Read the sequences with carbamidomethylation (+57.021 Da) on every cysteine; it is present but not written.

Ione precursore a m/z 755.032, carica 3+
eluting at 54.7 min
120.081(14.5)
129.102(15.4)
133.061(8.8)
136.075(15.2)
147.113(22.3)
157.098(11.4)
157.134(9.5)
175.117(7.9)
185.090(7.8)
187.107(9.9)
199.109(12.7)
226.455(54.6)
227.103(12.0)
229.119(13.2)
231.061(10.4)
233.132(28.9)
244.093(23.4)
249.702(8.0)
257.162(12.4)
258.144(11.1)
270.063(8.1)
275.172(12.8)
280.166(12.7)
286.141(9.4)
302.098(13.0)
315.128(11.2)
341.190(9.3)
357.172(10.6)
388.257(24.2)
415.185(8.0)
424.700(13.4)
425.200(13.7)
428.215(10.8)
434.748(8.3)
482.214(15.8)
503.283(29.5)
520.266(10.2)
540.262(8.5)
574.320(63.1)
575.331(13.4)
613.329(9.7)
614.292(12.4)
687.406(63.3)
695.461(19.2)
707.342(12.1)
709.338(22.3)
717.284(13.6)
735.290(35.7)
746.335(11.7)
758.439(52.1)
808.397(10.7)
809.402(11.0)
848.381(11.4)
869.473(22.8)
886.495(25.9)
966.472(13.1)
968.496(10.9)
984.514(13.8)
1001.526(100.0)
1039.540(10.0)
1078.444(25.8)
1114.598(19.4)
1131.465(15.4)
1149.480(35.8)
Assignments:
- 147.113: y1+ +K
- 275.172: y2+ +Q
- 388.257: y3+ +L
- 503.283: y4+ +D
- 574.320: y5+ +A
- 687.406: y6+ +I
- 758.439: y7+ +A
- 886.495: y8+ +Q
- 1001.526: y9+ +D
- 1114.598: y10+ +I
- 735.290: b8+
- 848.381: b9+ +I
- 1078.444: b11+ +DD
- 1149.480: b12+ +A
- 129.102: y1-H2O+
- 257.162: y2-H2O+
- 258.144: y2-NH3+
- 869.473: y8-NH3+
- 434.748: y8-H2O++
- 984.514: y9-NH3+
- 717.284: b8-H2O+
- 1131.465: b12-H2O+
- 233.132: a2+
- 229.119: int ID
- 231.061: int DD
- 244.093: int DQ
- 286.141: int GID
- 302.098: int DDA
- 315.128: int DQA
- 415.185: int IDDA
- 428.215: int AIDQ
Candidate sequences: {"M[Oxidation]IGGDTSGIDDAIDQAIADLQK": 0.99}
Mods: oxidation on M1; Calculated monoisotopic mass: 2262.0686 Da; Explained intensity: 64%; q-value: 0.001; Neutral mass: 2262.074 Da

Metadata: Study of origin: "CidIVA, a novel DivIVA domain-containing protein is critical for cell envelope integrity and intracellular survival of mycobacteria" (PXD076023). Experimental condition: organism: Mycobacterium smegmatis; material: cell lysate immunoprecipitate; treatment: anti-FLAG pull-down; time: 12 h growth. Enzymatic digestion was performed using trypsin. Run on orbitrap, fragmented with HCD.